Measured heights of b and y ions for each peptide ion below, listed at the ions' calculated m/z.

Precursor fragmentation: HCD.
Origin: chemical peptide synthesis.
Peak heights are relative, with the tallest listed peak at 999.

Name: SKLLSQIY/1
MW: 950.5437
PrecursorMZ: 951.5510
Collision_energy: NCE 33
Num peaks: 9
182.081 120 y1+
216.134 709 b2+
295.165 180 y2+
329.218 999 b3+
423.224 100 y3+
442.302 789 b4+
529.334 390 b5+
657.393 959 b6+
770.477 929 b7+

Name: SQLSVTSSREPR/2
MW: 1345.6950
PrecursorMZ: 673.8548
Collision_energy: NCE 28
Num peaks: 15
175.119 40 y1+
216.098 130 b2+
272.172 999 y2+
329.182 40 b3+
401.214 20 y3+
416.214 20 b4+
509.767 10 y9++
566.309 50 y10++
644.347 20 y5+
731.379 10 y6+
832.427 30 y7+
946.495 30 b9+
1018.528 20 y9+
1075.538 839 b10+
1131.612 10 y10+

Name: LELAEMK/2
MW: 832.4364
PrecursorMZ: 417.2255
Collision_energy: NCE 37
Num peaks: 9
147.113 500 y1+
243.134 529 b2+
278.153 999 y2+
296.162 150 y5++
356.218 20 b3+
407.196 180 y3+
478.233 400 y4+
591.317 350 y5+
720.360 140 y6+

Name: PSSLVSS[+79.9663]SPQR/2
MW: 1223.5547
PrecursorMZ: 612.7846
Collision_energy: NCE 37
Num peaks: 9
175.119 699 y1+
185.092 589 b2+
272.124 639 b3+
385.208 430 b4+
400.230 999 y3+
741.293 230 y6+
840.361 200 y7+
1040.477 120 y9+
1127.509 180 y10+

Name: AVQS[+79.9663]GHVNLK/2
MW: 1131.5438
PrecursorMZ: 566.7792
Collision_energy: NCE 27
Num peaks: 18
147.113 609 y1+
171.113 999 b2+
260.197 380 y2+
299.171 270 b3+
374.240 779 y3+
417.697 50 y7++
437.184 70 b8++
473.308 450 y4+
481.726 899 y8++
531.261 579 y9++
610.367 220 y5+
660.250 320 b6+
667.389 549 y6+
759.319 250 b7+
834.387 899 y7+
873.361 350 b8+
962.445 230 y8+
986.445 430 b9+

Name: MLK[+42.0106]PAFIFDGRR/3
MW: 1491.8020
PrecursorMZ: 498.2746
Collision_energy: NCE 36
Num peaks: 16
175.119 150 y1+
194.624 60 y3++
245.132 50 b2+
325.672 10 y5++
382.214 20 y6++
388.242 120 y3+
415.237 100 b3+
455.748 80 y7++
491.267 120 y8++
503.268 20 y4+
539.793 999 y9++
624.846 280 y10++
650.337 20 y5+
681.388 100 y11++
763.421 10 y6+
910.489 10 y7+

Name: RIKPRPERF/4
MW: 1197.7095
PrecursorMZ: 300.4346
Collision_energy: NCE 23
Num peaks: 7
267.817 50 y6+++
270.192 160 b2+
352.696 20 y5++
398.287 30 b3+
401.222 999 y6++
465.269 20 y7++
548.283 30 y4+

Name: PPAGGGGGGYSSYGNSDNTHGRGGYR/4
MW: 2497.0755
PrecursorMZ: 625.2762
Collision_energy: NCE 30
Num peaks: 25
175.119 20 y1+
266.150 20 b3+
333.178 10 y6++
401.707 20 y7++
437.214 10 b6+
445.205 10 y12+++
452.225 30 y4+
464.212 50 y13+++
494.236 10 b7+
509.252 140 y9++
518.566 70 y14+++
547.577 30 y15+++
551.257 40 b8+
566.766 80 y10++
576.588 20 y16+++
608.279 340 b9+
610.282 150 y11++
667.303 220 y12++
695.814 999 y13++
771.342 200 b10+
777.346 340 y14++
820.862 250 y15++
858.374 70 b11+
864.378 150 y16++
945.406 90 b12+

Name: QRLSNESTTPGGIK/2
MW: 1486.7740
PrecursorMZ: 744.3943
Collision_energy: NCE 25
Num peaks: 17
147.113 340 y1+
260.197 110 y2+
285.167 50 b2+
317.218 90 y3+
374.240 70 y4+
471.293 999 y5+
572.340 150 y6+
614.799 150 b12++
671.341 160 b13++
728.369 100 b6+
760.420 140 y8+
916.448 110 b8+
1017.496 809 b9+
1171.570 60 b11+
1203.622 60 y12+
1228.592 250 b12+
1341.676 330 b13+

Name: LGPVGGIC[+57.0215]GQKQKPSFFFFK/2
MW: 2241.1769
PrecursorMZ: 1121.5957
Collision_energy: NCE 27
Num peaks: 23
441.250 195 y3+
588.318 146 y4+
594.361 244 b7+
754.392 146 b8+
901.475 280 b17++
909.972 305 y15++
919.471 865 y7+
938.482 524 y16++
939.472 134 b10+
975.009 755 b18++
1036.543 779 y18++
1047.566 183 y8+
1048.543 999 b19++
1065.054 280 y19++
1067.567 146 b11+
1175.625 97 y9+
1195.625 171 b12+
1303.720 146 y10+
1323.720 585 b13+
1488.800 146 y12+
1648.830 183 y13+
1654.873 134 b16+
1801.942 134 b17+

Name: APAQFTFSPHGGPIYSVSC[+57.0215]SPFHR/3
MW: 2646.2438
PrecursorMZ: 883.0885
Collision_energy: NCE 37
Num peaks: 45
169.097 999 b2+
175.119 480 y1+
230.127 30 y3++
240.134 300 b3+
278.653 10 y4++
312.178 130 y2+
368.193 250 b4+
402.185 20 y6++
445.701 30 y7++
459.246 40 y3+
515.261 50 b5+
542.764 30 b10++
556.299 420 y4+
571.275 40 b11++
599.786 70 b12++
616.309 20 b6+
620.282 30 y10++
643.331 260 y5+
725.351 20 y12++
763.377 40 b7+
782.372 40 y14++
803.362 250 y6+
850.409 30 b8+
850.902 220 y15++
890.394 799 y7+
899.428 210 y16++
942.944 70 y17++
989.462 240 y8+
1016.478 50 y18++
1046.483 20 b20++
1067.002 70 y19++
1076.494 609 y9+
1084.521 20 b10+
1140.536 60 y20++
1141.542 50 b11+
1198.564 20 b12+
1204.566 40 y21++
1239.557 480 y10+
1240.084 40 y22++
1352.642 50 y11+
1449.694 230 y12+
1506.716 220 y13+
1563.737 410 y14+
1700.796 70 y15+
1797.849 100 y16+

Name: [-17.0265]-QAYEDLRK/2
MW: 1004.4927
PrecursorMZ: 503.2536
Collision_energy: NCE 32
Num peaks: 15
147.113 160 y1+
183.076 120 b2+
266.166 30 y4++
303.214 220 y2+
330.687 150 y5++
346.140 230 b3+
412.219 649 y6++
416.298 759 y3+
447.738 100 y7++
475.182 50 b4+
531.325 999 y4+
590.209 30 b5+
660.367 809 y5+
823.431 150 y6+
859.394 140 b7+

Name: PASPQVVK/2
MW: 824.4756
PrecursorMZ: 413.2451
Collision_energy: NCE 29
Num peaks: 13
147.113 370 y1+
169.097 669 b2+
246.181 210 y2+
256.129 260 b3+
285.684 40 y5++
345.250 170 y3+
473.308 70 y4+
481.241 380 b5+
570.361 639 y5+
580.309 310 b6+
657.393 999 y6+
679.377 30 b7+
728.430 999 y7+